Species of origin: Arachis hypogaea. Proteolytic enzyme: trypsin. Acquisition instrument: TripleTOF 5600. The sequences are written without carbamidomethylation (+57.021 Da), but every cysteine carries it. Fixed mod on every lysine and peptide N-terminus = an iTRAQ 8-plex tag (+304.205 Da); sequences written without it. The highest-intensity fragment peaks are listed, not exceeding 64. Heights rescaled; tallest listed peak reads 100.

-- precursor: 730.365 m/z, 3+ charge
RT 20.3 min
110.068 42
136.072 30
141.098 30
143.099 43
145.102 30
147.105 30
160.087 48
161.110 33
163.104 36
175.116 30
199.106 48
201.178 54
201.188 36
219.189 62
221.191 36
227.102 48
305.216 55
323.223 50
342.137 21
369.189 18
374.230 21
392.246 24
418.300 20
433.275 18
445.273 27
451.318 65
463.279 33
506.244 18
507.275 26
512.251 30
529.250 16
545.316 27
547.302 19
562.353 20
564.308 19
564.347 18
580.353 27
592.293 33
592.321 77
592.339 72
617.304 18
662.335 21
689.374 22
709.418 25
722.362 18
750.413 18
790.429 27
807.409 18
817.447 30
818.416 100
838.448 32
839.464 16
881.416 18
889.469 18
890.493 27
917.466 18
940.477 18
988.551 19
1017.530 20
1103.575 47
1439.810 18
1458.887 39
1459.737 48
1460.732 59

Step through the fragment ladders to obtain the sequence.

The precursor m/z of 730.365 at charge 3+ translates to a neutral mass of 2188.073 Da.

From the C-terminus, the y series, with water plus one proton (19.018) as its origin:
y1 451.318: +432.300 = K(+304.21)
y2 580.353: +129.035 = E
y4 838.448: +258.095 = perhaps E + E
Remainder from the last y ion to MH+: 1350.63 = residues left unassigned

b ladder as read from the N-terminus, with a proton (1.007) as the base:
b1 392.246: +391.239 = S with the terminal +304.21
b2 463.279: +71.033 = A
b3 592.321: +129.042 = E
b4 689.374: +97.053 = P
b5 818.416: +129.042 = E

Between the cleavages of b 818.416 and y 838.448, by the precursor mass: 533.22 = residues left unassigned

Result: SAEPE[533.22 Da][258.095 Da]EK, incomplete where a mass is shown.

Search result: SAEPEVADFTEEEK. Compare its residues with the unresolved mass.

Gap 533.22 -> VADFT (533.249)
Gap 258.095 -> EE (258.085)
Its calculated mass is 2188.100 Da, and the precursor gives 2188.073.

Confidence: 99%
Fragment assignments:
b1+ 392.246
b2-H2O+ 445.273
y1+ 451.318
b2+ 463.279
y2-H2O+ 562.353
y2+ 580.353
y7-H2O++ 592.293
b3+ 592.321
b4+ 689.374
b5+ 818.416
y4+ 838.448